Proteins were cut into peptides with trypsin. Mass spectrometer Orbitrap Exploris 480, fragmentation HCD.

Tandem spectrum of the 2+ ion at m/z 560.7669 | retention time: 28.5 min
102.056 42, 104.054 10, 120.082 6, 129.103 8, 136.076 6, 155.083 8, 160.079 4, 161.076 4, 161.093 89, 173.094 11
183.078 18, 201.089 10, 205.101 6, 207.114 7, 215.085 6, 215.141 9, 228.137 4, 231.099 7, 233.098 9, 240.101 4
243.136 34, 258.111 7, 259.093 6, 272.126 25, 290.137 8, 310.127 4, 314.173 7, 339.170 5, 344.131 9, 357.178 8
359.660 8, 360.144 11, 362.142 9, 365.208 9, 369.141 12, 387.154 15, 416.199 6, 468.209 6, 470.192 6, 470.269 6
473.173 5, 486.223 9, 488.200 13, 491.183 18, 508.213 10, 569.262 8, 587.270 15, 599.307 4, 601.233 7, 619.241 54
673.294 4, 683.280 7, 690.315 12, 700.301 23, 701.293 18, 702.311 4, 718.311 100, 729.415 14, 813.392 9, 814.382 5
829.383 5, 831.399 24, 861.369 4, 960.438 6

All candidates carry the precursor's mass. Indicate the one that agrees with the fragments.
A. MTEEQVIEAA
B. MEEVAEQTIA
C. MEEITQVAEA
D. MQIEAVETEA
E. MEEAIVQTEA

MTEEQVIEAA, candidate A. Matching b and y ions: 9 for A, 0 for B, 2 for C, 0 for D and 0 for E.

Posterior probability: 99%
Assigned peaks: 102.056 is immonium E | 104.054 is immonium M | 161.093 is y2 | 173.094 is int(EA-CO) | 183.078 is int(EA-H2O) | 201.089 is int(EA) | 205.101 is a2 | 215.085 is b2-H2O | 215.141 is int(IE-CO) | 228.137 is int(QV) | 231.099 is int(TE) | 233.098 is b2 | 240.101 is int(EQ-H2O) | 243.136 is int(IE) | 258.111 is int(EQ) | 259.093 is int(EE) | 272.126 is y3-H2O | 290.137 is y3 | 314.173 is int(IEA) | 339.170 is int(EQV-H2O) | 344.131 is b3-H2O | 357.178 is int(EQV) | 360.144 is int(TEE) | 362.142 is b3 | 369.141 is int(EEQ-H2O) | 387.154 is int(EEQ) | 473.173 is b4-H2O | 486.223 is int(EEQV) | 488.200 is int(TEEQ) | 491.183 is b4 | 601.233 is b5-H2O | 619.241 is b5 | 690.315 is a6 | 700.301 is b6-H2O | 701.293 is b6-NH3 | 718.311 is b6 | 813.392 is b7-H2O | 814.382 is b7-NH3 | 831.399 is b7 | 960.438 is b8